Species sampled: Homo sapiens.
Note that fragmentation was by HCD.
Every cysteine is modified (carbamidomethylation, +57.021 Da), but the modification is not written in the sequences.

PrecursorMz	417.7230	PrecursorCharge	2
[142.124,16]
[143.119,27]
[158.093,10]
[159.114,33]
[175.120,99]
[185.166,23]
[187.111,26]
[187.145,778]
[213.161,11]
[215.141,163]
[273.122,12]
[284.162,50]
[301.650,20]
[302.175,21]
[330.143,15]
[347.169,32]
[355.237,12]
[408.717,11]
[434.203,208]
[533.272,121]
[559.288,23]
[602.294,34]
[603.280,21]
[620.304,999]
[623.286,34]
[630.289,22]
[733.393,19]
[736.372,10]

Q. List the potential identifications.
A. TLSVSGDR, very strong, 99%

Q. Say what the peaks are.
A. 175.120 (y1), 347.169 (y3), 434.203 (y4), 533.272 (y5), 620.304 (y6), 733.393 (y7), 215.141 (b2), 302.175 (b3), 158.093 (y1-NH3), 273.122 (y2-NH3), 330.143 (y3-NH3), 602.294 (y6-H2O), 603.280 (y6-NH3), 301.650 (y6-H2O(2+)), 284.162 (b3-H2O), 187.145 (a2), 408.717 (p-H2O(2+)), 159.114 (internal-SV-CO), 187.111 (internal-SV)

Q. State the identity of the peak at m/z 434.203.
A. That's y4 at m/z 434.203, in other words the last 4 residues (SGDR), charge 1+.

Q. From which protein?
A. Mitotic checkpoint protein BUB3 (BUB3, O43684), residues 142 to 149.

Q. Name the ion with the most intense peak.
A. You are looking at y6 at m/z 620.304, which corresponds to the last 6 residues (SVSGDR), charge 1+.

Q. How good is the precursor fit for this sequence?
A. Calculated m/z: 417.7194; error: +8.6 ppm.